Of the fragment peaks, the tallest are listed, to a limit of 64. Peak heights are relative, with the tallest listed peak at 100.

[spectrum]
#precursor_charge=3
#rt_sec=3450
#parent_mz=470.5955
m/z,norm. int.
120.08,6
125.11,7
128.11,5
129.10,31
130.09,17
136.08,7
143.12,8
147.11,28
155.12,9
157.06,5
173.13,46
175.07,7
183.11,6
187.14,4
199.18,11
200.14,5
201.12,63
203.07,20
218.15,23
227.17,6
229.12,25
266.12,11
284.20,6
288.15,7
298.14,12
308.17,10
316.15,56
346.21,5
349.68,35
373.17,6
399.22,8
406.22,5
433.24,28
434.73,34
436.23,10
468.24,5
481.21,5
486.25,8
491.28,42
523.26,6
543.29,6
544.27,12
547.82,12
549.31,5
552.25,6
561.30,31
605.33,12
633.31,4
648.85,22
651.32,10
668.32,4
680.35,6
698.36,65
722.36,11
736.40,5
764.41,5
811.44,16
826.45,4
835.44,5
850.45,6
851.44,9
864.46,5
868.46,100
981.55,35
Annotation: y1-H2O (129.10) | y1-NH3 (130.09) | y1 (147.11) | a2 (173.13) | internal SD-CO (175.07) | b2-H2O (183.11) | internal LL-CO (199.18) | y2-H2O (200.14) | b2 (201.12) | internal SD (203.07) | y2 (218.15) | internal LL (227.17) | internal DL (229.12) | internal HQ (266.12) | internal LLG (284.20) | a3 (288.15) | b3-H2O (298.14) | internal GLH (308.17) | b3 (316.15) | y3 (346.21) | y6++ (349.68) | internal DLLG (399.22) | y7++ (406.22) | y4 (433.24) | y8++ (434.73) | internal GLHQ (436.23) | internal HQSQ (481.21) | y9++ (491.28) | y5-H2O (543.29) | y5-NH3 (544.27) | y10++ (547.82) | y5 (561.30) | y11++ (605.33) | y12++ (648.85) | y6-H2O (680.35) | y6 (698.36) | y7 (811.44) | y8-H2O (850.45) | y8-NH3 (851.44) | y8 (868.46) | y9 (981.55)
Candidate: LSDLLGLHQSQAK
Assignment confidence: 99%
PTMs: none
Formula: C61H104N18O20
Theoretical neutral mass: 1408.7674 Da
Error: -2.0 ppm
Share of listed intensity explained: 86%
Backbone bonds with an ion: 12 of 12
Order not fixed by the main ion series: none

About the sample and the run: Source species: Marchantia polymorpha. The digestion used trypsin. Run on Orbitrap Exploris 480, fragmented with HCD.